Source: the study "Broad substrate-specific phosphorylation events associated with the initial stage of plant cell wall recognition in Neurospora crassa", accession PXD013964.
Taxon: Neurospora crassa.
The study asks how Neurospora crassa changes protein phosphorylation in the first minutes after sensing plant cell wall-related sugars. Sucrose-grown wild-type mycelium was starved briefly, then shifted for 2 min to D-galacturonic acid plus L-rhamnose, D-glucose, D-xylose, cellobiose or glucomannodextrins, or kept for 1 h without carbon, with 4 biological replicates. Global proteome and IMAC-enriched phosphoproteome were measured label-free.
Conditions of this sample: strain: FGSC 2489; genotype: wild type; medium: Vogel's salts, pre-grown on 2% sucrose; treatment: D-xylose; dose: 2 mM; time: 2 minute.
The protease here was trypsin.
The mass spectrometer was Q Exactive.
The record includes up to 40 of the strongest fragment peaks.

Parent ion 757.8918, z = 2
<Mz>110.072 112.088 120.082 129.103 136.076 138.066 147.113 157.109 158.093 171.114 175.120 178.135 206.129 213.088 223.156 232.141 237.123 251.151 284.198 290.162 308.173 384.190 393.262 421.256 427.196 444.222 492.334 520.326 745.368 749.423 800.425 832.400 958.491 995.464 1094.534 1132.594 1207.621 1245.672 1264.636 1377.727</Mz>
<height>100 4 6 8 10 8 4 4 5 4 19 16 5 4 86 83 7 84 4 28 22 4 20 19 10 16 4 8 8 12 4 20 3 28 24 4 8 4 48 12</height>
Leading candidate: HLGIVYSGMIPDGR
Estimated probability: 0.99
Chemical formula: C67H107N19O19S
Intensity explained: 89%
Backbone bonds with an ion: 11 of 13
Measured neutral mass: 1513.769 Da
Order taken from the database: G8-M9, P11-D12
Matched peaks: 175.120 is y1 | 232.141 is y2 | 444.222 is y4 | 745.368 is y7 | 832.400 is y8 | 995.464 is y9 | 1094.534 is y10 | 1207.621 is y11 | 1264.636 is y12 | 1377.727 is y13 | 251.151 is b2 | 308.173 is b3 | 421.256 is b4 | 520.326 is b5 | 958.491 is b9 | 157.109 is y1-18 | 158.093 is y1-17 | 427.196 is y4-17 | 290.162 is b3-18 | 223.156 is a2 | 393.262 is a4 | 492.334 is a5 | 171.114 is LG internal | 213.088 is PD internal | 284.198 is LGI internal | 110.072 is immonium H | 112.088 is immonium R-17 | 136.076 is immonium Y